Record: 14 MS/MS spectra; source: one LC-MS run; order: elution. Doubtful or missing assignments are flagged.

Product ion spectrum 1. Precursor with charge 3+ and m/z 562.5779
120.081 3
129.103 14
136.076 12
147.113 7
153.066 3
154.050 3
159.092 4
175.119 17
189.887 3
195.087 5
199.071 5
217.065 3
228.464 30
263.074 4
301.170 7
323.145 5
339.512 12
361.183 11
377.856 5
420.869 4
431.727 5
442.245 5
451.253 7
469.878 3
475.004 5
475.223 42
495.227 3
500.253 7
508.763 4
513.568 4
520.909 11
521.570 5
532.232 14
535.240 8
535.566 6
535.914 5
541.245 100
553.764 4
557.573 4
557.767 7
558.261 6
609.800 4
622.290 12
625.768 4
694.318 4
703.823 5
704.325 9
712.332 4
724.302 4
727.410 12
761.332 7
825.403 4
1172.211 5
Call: M[Oxidation]DYEDDRLRDGER
Confidence: 0.90
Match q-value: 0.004 | Precursor neutral mass: 1684.712 Da | Residues the ladder does not order: E4-D5, R7-D10, G11-E12
Peak assignments: 136.08 -> imm. Y, 175.12 -> y(1)+, 199.07 -> b(2)-CH4SO+, 361.18 -> y(3)+, 420.87 -> y(10)+++, 442.25 -> y(7)-H2O++, 451.25 -> y(7)++, 475.22 -> y(11)+++, 500.25 -> y(8)-NH3++, 508.76 -> y(8)++, 513.57 -> y(12)+++, 541.25 -> precursor-CH4SO+++, 557.77 -> y(9)-NH3++, 622.29 -> y(10)-NH3++, 703.82 -> y(11)-NH3++, 704.33 -> y(11)-NH3++ isotope, 712.33 -> y(11)++, 761.33 -> y(12)-NH3++

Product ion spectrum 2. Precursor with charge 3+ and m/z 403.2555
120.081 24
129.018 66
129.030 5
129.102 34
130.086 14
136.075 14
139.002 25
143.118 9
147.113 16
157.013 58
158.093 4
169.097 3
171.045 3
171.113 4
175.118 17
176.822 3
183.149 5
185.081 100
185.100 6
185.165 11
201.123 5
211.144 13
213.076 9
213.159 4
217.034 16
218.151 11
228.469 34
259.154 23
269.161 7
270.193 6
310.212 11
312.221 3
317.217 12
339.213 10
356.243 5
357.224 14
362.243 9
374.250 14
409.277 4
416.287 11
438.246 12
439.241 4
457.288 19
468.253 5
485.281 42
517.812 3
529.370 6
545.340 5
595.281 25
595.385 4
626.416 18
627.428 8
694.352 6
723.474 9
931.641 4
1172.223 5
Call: RLSQPPLVVAK
Confidence: 0.99
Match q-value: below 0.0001 | Precursor neutral mass: 1206.745 Da | Residues the ladder does not order: R1-L2
Peak assignments: 129.10 -> y(1)-H2O+, 130.09 -> y(1)-NH3+, 147.11 -> y(1)+, 201.12 -> y(2)-NH3+, 218.15 -> y(2)+, 270.19 -> b(2)+, 310.21 -> internal PLV, 317.22 -> y(3)+, 339.21 -> b(3)-H2O+, 357.22 -> b(3)+, 362.24 -> y(7)++, 409.28 -> internal PLVV, 416.29 -> y(4)+, 457.29 -> a(4)+, 468.25 -> b(4)-NH3+, 485.28 -> b(4)+, 517.81 -> y(10)-NH3++, 529.37 -> y(5)+, 626.42 -> y(6)+, 723.47 -> y(7)+

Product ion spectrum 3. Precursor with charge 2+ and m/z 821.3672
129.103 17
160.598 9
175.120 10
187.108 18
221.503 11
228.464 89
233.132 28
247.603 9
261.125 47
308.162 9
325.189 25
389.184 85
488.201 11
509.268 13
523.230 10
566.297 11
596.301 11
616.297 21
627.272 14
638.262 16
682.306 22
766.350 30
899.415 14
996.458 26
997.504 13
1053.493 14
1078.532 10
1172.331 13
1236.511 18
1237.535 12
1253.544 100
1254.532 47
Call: M[Oxidation]LQPCGPPADKPEEN
Confidence: 0.99
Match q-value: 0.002 | Precursor neutral mass: 1640.720 Da | Residues the ladder does not order: M1-L2, P4-C5, P8-D10, P12-N15
Peak assignments: 233.13 -> a(2)+, 261.13 -> b(2)+, 325.19 -> b(3)-CH4SO+, 389.18 -> b(3)+, 488.20 -> y(4)+, 509.27 -> internal PPADK, 523.23 -> internal PCGPPA, 616.30 -> y(5)+, 627.27 -> y(12)++, 682.31 -> b(13)-NH3++, 899.42 -> y(8)+, 996.46 -> y(9)+, 1053.49 -> y(10)+, 1236.51 -> y(12)-NH3+, 1253.54 -> y(12)+

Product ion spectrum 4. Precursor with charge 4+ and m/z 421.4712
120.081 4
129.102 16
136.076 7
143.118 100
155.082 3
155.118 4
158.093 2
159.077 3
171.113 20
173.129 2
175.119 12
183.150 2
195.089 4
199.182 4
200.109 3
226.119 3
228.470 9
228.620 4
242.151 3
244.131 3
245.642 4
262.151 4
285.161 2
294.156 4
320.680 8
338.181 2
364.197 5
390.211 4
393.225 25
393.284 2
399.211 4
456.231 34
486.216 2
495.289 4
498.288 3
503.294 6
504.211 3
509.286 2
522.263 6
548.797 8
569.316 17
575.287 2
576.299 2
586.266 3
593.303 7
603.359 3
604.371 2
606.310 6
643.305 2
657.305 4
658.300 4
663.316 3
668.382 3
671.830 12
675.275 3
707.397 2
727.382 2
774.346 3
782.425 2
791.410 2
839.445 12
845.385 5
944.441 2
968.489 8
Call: GIAVMDKEGNVLGHSR
Confidence: 0.99
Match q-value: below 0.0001 | Precursor neutral mass: 1681.856 Da | Residues the ladder does not order: G1-I2
Peak assignments: 143.12 -> a(2)+, 158.09 -> y(1)-NH3+, 171.11 -> b(2)+, 175.12 -> y(1)+, 200.11 -> y(3)++, 228.62 -> y(4)++, 242.15 -> b(3)+, 244.13 -> internal DK, 262.15 -> y(2)+, 285.16 -> y(5)++, 399.21 -> y(3)+, 456.23 -> y(4)+, 504.21 -> internal MDKE, 548.80 -> y(10)++, 569.32 -> y(5)+, 606.31 -> y(11)++, 663.32 -> y(12)-NH3++, 668.38 -> y(6)+, 671.83 -> y(12)++, 782.43 -> y(7)+, 839.45 -> y(8)+, 968.49 -> y(9)+
Probably mixed in: HGVVPLATYM[Oxidation]R (3+), giving 195.09 -> b(2)+, 294.16 -> b(3)+, 393.23 -> b(4)+, 586.27 -> y(4)+, 603.36 -> b(6)+, 657.31 -> y(5)+

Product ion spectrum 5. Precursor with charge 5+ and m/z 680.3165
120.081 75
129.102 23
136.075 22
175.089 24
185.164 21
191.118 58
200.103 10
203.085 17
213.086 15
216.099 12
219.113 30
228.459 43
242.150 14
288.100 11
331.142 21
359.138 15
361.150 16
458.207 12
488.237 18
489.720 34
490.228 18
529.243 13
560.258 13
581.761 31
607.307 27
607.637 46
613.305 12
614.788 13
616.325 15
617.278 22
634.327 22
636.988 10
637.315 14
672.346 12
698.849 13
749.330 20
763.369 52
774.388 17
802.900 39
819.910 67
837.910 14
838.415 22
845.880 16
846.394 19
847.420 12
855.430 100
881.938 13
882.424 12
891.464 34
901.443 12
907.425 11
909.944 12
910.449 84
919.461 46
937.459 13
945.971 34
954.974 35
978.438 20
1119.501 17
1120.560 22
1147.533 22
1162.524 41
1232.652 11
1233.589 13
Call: YSQPATSTHSPQPDPLPCSAVAPSPGSDSHHGGK
Confidence: 0.60
Precursor neutral mass: 3396.546 Da
Peak assignments: 129.10 -> y(1)-H2O+, 136.08 -> imm. Y, 361.15 -> b(3)-H2O+, 458.21 -> b(4)-H2O+, 489.72 -> y(10)++, 529.24 -> b(5)-H2O+, 581.76 -> y(12)++, 617.28 -> y(13)++, 749.33 -> b(14)++, 845.88 -> y(18)++, 978.44 -> y(10)+, 1162.52 -> y(12)+

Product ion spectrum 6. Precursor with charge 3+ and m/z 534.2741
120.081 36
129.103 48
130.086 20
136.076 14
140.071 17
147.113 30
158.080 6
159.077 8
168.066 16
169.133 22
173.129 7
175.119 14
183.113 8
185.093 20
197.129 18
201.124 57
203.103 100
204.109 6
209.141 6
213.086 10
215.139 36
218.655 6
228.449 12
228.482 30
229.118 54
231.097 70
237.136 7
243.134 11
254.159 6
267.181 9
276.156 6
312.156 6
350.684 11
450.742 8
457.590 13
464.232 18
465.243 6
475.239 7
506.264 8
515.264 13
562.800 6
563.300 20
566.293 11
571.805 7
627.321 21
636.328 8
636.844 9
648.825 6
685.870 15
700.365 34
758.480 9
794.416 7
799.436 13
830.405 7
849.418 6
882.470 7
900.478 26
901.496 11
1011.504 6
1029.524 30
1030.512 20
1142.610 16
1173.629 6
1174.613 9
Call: TEVEIETVHVSTEK
Confidence: 0.99
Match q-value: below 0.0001 | Precursor neutral mass: 1599.800 Da | Residues the ladder does not order: T1-E2, S11-T12
Peak assignments: 129.10 -> y(1)-H2O+, 130.09 -> y(1)-NH3+, 147.11 -> y(1)+, 173.13 -> internal TV-CO, 183.11 -> internal TV-H2O, 201.12 -> internal TV, 203.10 -> a(2)+, 204.11 -> a(2)+ isotope, 209.14 -> internal VH-CO, 213.09 -> b(2)-H2O+, 215.14 -> internal EI-CO, 229.12 -> internal EV, 231.10 -> b(2)+, 237.14 -> internal VH, 243.13 -> internal EI, 276.16 -> y(2)+, 312.16 -> b(3)-H2O+, 350.68 -> y(6)++, 450.74 -> y(8)++, 464.23 -> y(4)+, 506.26 -> y(9)-H2O++, 515.26 -> y(9)++, 562.80 -> y(10)-H2O++, 563.30 -> y(5)+, 571.81 -> y(10)++, 627.32 -> y(11)-H2O++, 636.33 -> y(11)++, 685.87 -> y(12)++, 700.37 -> y(6)+, 799.44 -> y(7)+, 882.47 -> y(8)-H2O+, 900.48 -> y(8)+, 1011.50 -> y(9)-H2O+, 1029.52 -> y(9)+, 1142.61 -> y(10)+

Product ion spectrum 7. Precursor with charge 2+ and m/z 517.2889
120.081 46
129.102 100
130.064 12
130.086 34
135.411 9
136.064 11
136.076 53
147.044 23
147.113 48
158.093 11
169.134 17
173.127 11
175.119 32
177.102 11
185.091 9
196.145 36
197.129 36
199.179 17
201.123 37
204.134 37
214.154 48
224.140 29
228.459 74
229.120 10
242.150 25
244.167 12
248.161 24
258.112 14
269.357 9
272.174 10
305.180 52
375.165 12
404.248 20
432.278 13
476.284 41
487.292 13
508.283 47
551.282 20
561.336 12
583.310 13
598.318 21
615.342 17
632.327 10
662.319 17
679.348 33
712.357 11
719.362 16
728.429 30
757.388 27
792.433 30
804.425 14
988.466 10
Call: QLLQM[Oxidation]VTGK
Confidence: 0.99
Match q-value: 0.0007 | Precursor neutral mass: 1032.563 Da | Residues the ladder does not order: Q1-L2
Peak assignments: 129.10 -> y(1)-H2O+, 130.09 -> y(1)-NH3+, 147.11 -> y(1)+, 204.13 -> y(2)+, 214.15 -> a(2)+, 224.14 -> b(2)-H2O+, 242.15 -> b(2)+, 305.18 -> y(3)+, 404.25 -> y(4)+, 508.28 -> precursor-H2O++, 551.28 -> y(5)+, 615.34 -> y(6)-CH4SO+, 662.32 -> y(6)-NH3+, 679.35 -> y(6)+, 712.36 -> b(6)-NH3+, 728.43 -> y(7)-CH4SO+, 792.43 -> y(7)+

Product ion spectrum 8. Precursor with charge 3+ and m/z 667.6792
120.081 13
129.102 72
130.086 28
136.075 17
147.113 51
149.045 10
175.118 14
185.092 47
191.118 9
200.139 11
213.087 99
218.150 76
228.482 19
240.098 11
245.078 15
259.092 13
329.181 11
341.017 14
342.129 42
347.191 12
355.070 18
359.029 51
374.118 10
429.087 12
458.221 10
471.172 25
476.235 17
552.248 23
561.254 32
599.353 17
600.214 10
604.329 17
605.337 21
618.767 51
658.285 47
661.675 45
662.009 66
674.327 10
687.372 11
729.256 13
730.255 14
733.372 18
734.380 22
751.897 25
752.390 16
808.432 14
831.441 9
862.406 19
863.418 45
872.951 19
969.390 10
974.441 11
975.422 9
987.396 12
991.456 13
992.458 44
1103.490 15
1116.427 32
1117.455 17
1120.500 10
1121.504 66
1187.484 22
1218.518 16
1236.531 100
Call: QQEIEEKLIEEETARR
Confidence: 0.90
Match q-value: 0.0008 | Precursor neutral mass: 2000.016 Da | Residues the ladder does not order: E6-R15
Peak assignments: 175.12 -> y(1)+, 240.10 -> b(2)-NH3+, 661.68 -> precursor-H2O+++, 662.01 -> precursor-NH3+++, 687.37 -> y(11)++, 751.90 -> y(12)++, 808.43 -> y(13)++, 872.95 -> y(14)++

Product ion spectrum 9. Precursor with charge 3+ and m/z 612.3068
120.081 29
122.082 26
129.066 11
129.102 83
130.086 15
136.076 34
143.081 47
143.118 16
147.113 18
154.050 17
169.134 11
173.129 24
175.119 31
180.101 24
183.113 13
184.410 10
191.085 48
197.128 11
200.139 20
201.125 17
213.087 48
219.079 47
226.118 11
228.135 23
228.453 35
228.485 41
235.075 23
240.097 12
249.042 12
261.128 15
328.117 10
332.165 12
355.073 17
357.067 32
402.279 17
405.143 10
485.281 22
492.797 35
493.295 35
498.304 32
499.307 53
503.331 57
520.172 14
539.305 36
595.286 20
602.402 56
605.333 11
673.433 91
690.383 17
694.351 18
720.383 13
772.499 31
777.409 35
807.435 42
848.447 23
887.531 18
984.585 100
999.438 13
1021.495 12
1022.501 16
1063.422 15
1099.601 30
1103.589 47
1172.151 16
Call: SMLM[Oxidation]EQDPDVAVTVRK
Confidence: 0.95
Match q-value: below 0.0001 | Precursor neutral mass: 1833.899 Da | Residues the ladder does not order: S1-M2, M4-Q6, V14-R15
Peak assignments: 129.10 -> y(1)-H2O+, 130.09 -> y(1)-NH3+, 147.11 -> y(1)+, 191.09 -> a(2)+, 219.08 -> b(2)+, 328.12 -> internal DPD, 332.17 -> b(3)+, 402.28 -> y(3)+, 405.14 -> internal M[Oxidation]EQ, 492.80 -> y(9)++, 493.30 -> y(9)++ isotope, 503.33 -> y(4)+, 520.17 -> internal M[Oxidation]EQD, 602.40 -> y(5)+, 605.33 -> y(11)-H2O++, 673.43 -> y(6)+, 772.50 -> y(7)+, 887.53 -> y(8)+, 984.59 -> y(9)+, 1063.42 -> b(9)+, 1099.60 -> y(10)+

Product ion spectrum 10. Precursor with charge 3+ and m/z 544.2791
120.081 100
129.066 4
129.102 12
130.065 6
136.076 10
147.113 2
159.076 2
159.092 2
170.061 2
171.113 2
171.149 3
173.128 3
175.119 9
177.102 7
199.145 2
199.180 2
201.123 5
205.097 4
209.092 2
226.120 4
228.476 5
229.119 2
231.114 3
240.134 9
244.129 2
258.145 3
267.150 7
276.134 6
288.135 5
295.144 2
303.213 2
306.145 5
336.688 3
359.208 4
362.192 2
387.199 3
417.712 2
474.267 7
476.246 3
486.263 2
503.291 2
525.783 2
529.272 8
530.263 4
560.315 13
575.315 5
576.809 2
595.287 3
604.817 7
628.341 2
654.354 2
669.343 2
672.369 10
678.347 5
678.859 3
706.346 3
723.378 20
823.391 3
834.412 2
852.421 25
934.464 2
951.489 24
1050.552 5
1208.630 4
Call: AGFFGTVVEYGAERK
Confidence: 0.99
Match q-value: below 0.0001 | Precursor neutral mass: 1629.815 Da | Residues the ladder does not order: A1-G2, G5-T6, A12-E13
Peak assignments: 120.08 -> imm. F, 129.07 -> b(2)+, 129.10 -> y(1)-H2O+, 136.08 -> imm. Y, 147.11 -> y(1)+, 159.08 -> internal GT, 171.15 -> internal VV-CO, 173.13 -> internal TV-CO, 177.10 -> internal GF-CO, 199.15 -> internal VV, 201.12 -> internal TV, 205.10 -> internal GF, 229.12 -> internal VE, 240.13 -> internal GTV-H2O, 258.15 -> internal GTV, 267.15 -> internal FF-CO, 276.13 -> b(3)+, 288.14 -> internal FGT-H2O, 295.14 -> internal FF, 303.21 -> y(2)+, 306.15 -> internal FGT, 362.19 -> y(6)++, 417.71 -> y(7)-H2O++, 476.25 -> y(8)++, 486.26 -> y(4)-NH3+, 503.29 -> y(4)+, 525.78 -> y(9)++, 560.32 -> y(5)+, 604.82 -> y(11)++, 669.34 -> y(12)-H2O++, 678.35 -> y(12)++, 706.35 -> y(6)-NH3+, 723.38 -> y(6)+, 834.41 -> y(7)-H2O+, 852.42 -> y(7)+, 934.46 -> y(8)-NH3+, 951.49 -> y(8)+, 1050.55 -> y(9)+, 1208.63 -> y(11)+

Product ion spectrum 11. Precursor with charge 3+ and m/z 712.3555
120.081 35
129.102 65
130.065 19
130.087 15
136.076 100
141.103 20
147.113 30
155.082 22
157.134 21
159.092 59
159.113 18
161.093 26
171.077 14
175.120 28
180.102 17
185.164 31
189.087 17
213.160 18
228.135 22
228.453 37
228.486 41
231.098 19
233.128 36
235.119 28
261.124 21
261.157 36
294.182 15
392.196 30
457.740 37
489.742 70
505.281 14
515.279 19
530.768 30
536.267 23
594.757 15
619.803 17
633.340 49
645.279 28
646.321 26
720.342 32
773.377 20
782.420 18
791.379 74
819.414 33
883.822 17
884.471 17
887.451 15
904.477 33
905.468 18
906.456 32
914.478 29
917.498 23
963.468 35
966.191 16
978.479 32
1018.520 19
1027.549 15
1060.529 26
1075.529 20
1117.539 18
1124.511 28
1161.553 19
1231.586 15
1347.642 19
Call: HPSLNGGGALNGPGSWGALMGGK
Confidence: 0.99
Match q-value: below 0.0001 | Precursor neutral mass: 2134.045 Da | Residues the ladder does not order: H1-P2, S3-G8, G17-A18
Peak assignments: 129.10 -> y(1)-H2O+, 130.09 -> y(1)-NH3+, 147.11 -> y(1)+, 159.09 -> imm. W, 235.12 -> b(2)+, 261.16 -> y(3)+, 392.20 -> y(4)+, 505.28 -> y(5)+, 530.77 -> y(11)++, 633.34 -> y(7)+, 720.34 -> b(8)+, 773.38 -> b(9)-H2O+, 791.38 -> b(9)+, 819.41 -> y(8)+, 887.45 -> b(10)-NH3+, 904.48 -> b(10)+, 906.46 -> y(9)+, 963.47 -> y(10)+, 1018.52 -> b(11)+, 1060.53 -> y(11)+, 1075.53 -> b(12)+, 1117.54 -> y(12)+, 1231.59 -> y(13)+

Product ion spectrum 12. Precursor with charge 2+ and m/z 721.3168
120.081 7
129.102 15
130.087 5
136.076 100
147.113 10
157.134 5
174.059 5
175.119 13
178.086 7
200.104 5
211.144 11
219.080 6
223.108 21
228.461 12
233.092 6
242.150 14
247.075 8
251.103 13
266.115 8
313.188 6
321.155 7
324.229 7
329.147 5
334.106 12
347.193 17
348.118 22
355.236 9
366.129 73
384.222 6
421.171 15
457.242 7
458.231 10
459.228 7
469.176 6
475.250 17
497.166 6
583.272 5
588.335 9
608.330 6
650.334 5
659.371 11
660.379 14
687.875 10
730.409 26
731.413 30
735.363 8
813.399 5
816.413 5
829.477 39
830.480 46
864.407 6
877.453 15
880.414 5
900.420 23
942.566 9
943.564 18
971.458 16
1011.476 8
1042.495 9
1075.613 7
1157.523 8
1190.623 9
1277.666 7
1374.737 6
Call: EGPM[Oxidation]FEAMIMNR
Confidence: 0.90
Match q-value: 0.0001 | Precursor neutral mass: 1440.619 Da | Residues the ladder does not order: E1-M4, A7-N11
Peak assignments: 120.08 -> imm. F, 175.12 -> y(1)+, 266.12 -> b(3)-H2O+, 735.36 -> y(6)+, 864.41 -> y(7)+, 1011.48 -> y(8)+
Probably mixed in: YSDMIVAAIQAEK (2+), giving 147.11 -> y(1)+, 251.10 -> b(2)+, 347.19 -> y(3)+, 366.13 -> b(3)+, 475.25 -> y(4)+, 497.17 -> b(4)+, 588.34 -> y(5)+, 659.37 -> y(6)+, 730.41 -> y(7)+, 829.48 -> y(8)+, 942.57 -> y(9)+

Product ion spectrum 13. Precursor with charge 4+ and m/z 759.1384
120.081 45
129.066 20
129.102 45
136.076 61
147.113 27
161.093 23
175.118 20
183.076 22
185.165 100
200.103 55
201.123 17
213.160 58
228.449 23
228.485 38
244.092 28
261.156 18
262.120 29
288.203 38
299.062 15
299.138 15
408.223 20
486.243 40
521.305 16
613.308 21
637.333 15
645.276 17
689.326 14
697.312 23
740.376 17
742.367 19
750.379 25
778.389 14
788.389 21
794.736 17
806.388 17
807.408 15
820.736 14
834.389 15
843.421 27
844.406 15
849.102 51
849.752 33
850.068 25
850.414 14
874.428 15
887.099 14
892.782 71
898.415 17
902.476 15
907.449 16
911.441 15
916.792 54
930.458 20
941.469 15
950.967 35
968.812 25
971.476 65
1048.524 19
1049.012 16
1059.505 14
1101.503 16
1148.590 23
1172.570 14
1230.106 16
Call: VLAQYYTVTDEHHRSEEELLVIFNK
Confidence: 0.90
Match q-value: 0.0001 | Precursor neutral mass: 3032.524 Da | Residues the ladder does not order: V1-L2, A3-Y5, T7-V8, T9-V21
Peak assignments: 120.08 -> imm. F, 129.10 -> y(1)-H2O+, 136.08 -> imm. Y, 147.11 -> y(1)+, 185.17 -> a(2)+, 213.16 -> b(2)+, 261.16 -> y(2)+, 408.22 -> y(3)+, 521.31 -> y(4)+, 1048.52 -> y(17)++, 1148.59 -> y(19)++, 1230.11 -> y(20)++

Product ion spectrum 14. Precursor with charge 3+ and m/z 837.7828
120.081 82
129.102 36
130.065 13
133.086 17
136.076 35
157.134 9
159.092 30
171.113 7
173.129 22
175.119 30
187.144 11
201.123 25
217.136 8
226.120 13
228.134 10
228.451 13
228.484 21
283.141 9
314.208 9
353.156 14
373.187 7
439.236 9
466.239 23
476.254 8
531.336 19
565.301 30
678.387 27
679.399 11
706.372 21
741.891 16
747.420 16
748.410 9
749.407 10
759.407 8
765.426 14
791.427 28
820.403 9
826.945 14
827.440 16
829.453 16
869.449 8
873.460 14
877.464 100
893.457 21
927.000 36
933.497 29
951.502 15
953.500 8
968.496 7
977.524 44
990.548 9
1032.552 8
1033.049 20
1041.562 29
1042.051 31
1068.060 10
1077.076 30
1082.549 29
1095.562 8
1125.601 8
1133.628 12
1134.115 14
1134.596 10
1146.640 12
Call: SLLM[Oxidation]AGAVASSTFLGVIPQFVQMK
Confidence: 0.90
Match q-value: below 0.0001 | Precursor neutral mass: 2510.327 Da | Residues the ladder does not order: S1-L2, M4-V8, A9-L14, G15-V16, P18-K24
Peak assignments: 120.08 -> imm. F, 129.10 -> y(1)-H2O+, 173.13 -> a(2)+, 201.12 -> b(2)+, 228.13 -> internal GAV, 314.21 -> b(3)+, 373.19 -> internal PQF, 439.24 -> y(7)++, 759.41 -> b(8)+, 877.46 -> y(7)+, 990.55 -> y(8)+, 1041.56 -> b(12)-CH4SO+, 1146.64 -> y(10)+

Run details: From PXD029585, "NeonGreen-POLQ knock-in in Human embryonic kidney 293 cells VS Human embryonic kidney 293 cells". The sample is from Homo sapiens. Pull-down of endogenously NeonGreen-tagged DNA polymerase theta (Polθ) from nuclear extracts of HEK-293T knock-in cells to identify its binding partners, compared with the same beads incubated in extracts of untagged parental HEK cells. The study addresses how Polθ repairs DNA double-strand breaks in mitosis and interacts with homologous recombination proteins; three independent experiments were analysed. Sample details: strain: HEK-293T; material: nuclear extract; extract: mNeonGreen-Trap immunoprecipitation. Proteolysis was carried out with trypsin. Acquired on Orbitrap Exploris 480 with HCD.